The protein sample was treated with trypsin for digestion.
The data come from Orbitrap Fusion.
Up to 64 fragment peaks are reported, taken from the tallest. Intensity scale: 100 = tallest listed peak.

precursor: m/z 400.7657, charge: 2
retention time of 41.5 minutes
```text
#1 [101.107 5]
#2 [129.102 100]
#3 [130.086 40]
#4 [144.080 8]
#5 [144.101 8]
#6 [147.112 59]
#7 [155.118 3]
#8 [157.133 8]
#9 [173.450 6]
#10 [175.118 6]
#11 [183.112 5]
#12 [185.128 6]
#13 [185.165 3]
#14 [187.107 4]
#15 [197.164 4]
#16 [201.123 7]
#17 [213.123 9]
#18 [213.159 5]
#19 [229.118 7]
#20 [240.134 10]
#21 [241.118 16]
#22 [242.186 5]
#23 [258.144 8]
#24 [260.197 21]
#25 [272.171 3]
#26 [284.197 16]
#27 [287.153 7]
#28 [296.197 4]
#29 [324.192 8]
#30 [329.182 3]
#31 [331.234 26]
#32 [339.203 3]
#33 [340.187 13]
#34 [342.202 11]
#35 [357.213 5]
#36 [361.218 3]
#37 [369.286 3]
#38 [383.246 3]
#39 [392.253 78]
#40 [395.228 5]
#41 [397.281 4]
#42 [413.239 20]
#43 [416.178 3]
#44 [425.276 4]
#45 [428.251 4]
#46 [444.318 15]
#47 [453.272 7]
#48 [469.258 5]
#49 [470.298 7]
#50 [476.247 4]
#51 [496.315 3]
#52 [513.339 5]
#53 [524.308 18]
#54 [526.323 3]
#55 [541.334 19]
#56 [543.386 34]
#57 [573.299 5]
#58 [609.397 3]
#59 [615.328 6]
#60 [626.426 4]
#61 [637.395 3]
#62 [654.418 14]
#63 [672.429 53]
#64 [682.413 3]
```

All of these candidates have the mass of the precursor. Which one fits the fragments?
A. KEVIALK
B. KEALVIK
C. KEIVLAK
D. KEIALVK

Candidate A.

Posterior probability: 0.99
Peak identities: 147.112: y1; 260.197: y2; 331.234: y3; 444.318: y4; 543.386: y5; 672.429: y6; 258.144: b2; 357.213: b3; 470.298: b4; 541.334: b5; 654.418: b6; 129.102: y1-H2O; 130.086: y1-NH3; 242.186: y2-H2O; 240.134: b2-H2O; 241.118: b2-NH3; 339.203: b3-H2O; 340.187: b3-NH3; 453.272: b4-NH3; 524.308: b5-NH3; 637.395: b6-NH3; 101.107: a1; 513.339: a5; 626.426: a6; 392.253: p-NH3^2; 157.133: internal IA-CO; 185.128: internal IA; 185.165: internal VI-CO; 201.123: internal EV-CO; 213.159: internal VI; 229.118: internal EV; 284.197: internal VIA; 324.192: internal EVI-H2O; 342.202: internal EVI; 397.281: internal VIAL; 413.239: internal EVIA